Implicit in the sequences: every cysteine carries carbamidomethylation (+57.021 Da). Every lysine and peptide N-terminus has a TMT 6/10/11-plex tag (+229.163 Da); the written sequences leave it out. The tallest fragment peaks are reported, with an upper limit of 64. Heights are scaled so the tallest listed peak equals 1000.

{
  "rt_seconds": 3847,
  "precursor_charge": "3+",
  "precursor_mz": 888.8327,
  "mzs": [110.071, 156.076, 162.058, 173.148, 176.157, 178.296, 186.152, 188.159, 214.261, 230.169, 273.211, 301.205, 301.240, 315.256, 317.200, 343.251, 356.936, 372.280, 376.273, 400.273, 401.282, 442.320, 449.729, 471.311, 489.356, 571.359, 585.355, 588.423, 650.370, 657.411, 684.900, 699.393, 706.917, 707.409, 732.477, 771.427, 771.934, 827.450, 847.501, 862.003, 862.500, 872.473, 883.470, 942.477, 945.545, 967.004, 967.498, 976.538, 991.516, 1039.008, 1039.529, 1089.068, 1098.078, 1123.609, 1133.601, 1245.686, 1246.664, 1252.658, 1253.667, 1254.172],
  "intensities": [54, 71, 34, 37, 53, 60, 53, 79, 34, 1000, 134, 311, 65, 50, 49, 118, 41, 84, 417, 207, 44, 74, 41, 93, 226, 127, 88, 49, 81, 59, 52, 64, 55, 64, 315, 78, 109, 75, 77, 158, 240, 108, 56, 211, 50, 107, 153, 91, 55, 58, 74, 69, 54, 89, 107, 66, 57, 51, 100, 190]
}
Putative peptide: AVANNQDKLEFEDGSVLK, secure
Elemental formula: C109[13C]12H197N26[15N]3O37
From protein: Ubiquitin carboxyl-terminal hydrolase isozyme L1 (Uchl1, Q9R0P9)
Location: 98-115
Measured neutral mass: 2663.476 Da
Termini: one end was not made by the enzyme
Assigned peaks: {"cleaved tag": 230.169, "a_1": 273.211, "b_1": 301.205, "a_2": 372.280, "y_1": 376.273, "b_2": 400.273, "b_3": 471.311, "y_2": 489.356, "b_4": 585.355, "y_3": 588.423, "b_8++": 650.370, "b_5": 699.393, "b_9++": 706.917, "y_5": 732.477, "b_10++": 771.427, "b_10++ 13C": 771.934, "b_6": 827.450, "y_6": 847.501, "y_11++": 862.003, "y_11++ 13C": 862.500, "b_7": 942.477, "b_13++": 967.004, "b_13++ 13C": 967.498, "y_7": 976.538, "y_15-NH3++": 1089.068, "y_8": 1123.609, "y_9": 1252.658}

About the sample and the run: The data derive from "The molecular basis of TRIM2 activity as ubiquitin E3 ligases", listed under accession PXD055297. Organisms in this study: Homo sapiens and Mus musculus. The sample: method: TMT isobaric labelling, high pH reversed-phase fractionation, nanoLC-MS/MS DDA; fraction: fraction 11. Digestion of the proteins employed trypsin. Fragmented using HCD.